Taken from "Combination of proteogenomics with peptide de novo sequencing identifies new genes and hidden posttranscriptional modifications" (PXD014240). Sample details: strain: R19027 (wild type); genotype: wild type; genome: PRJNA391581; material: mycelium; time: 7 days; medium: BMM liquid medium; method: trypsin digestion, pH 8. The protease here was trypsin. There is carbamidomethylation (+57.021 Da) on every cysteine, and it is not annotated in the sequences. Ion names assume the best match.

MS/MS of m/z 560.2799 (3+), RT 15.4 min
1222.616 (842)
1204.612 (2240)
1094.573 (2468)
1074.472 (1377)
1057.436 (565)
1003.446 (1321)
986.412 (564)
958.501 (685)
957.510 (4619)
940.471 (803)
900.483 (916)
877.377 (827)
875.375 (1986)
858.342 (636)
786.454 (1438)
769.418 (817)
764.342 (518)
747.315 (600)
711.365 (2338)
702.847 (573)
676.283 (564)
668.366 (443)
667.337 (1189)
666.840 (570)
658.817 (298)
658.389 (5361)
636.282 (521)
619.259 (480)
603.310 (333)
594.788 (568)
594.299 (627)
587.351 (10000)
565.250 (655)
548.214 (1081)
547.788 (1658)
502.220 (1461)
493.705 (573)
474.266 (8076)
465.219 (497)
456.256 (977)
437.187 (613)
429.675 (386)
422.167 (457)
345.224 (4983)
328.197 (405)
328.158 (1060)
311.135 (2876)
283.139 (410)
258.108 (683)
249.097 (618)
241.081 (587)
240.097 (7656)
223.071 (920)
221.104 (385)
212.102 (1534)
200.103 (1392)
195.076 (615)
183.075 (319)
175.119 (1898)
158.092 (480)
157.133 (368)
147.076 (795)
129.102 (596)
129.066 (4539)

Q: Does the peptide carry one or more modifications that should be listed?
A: No, none.

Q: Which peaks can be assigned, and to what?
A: 587.351: y5, 474.266: y4, 240.097: b2-H2O, 658.389: y6, 345.224: y3, 957.510: y9, 311.135: b3-H2O, 1094.573: y10, 711.365: y13 2+, 1204.612: y11-H2O, 875.375: b8-H2O, 175.119: y1, 547.788: y10 2+, 502.220: b9-H2O 2+, 786.454: y7, 200.103: QA internal, 1074.472: b10-H2O, 667.337: y12-NH3 2+, 456.256: y4-H2O, 900.483: y8, 1222.616: y11, 769.418: y7-NH3, 258.108: b2, 437.187: QHGN internal, 241.081: b2-NH3, 702.847: y13-NH3 2+, 666.840: y12-H2O 2+, 465.219: AQQH internal, 158.092: y1-NH3, 328.197: y3-NH3, 603.310: y11-NH3 2+

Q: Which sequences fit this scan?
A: EQAQQHGNQALEGLR, probability 99%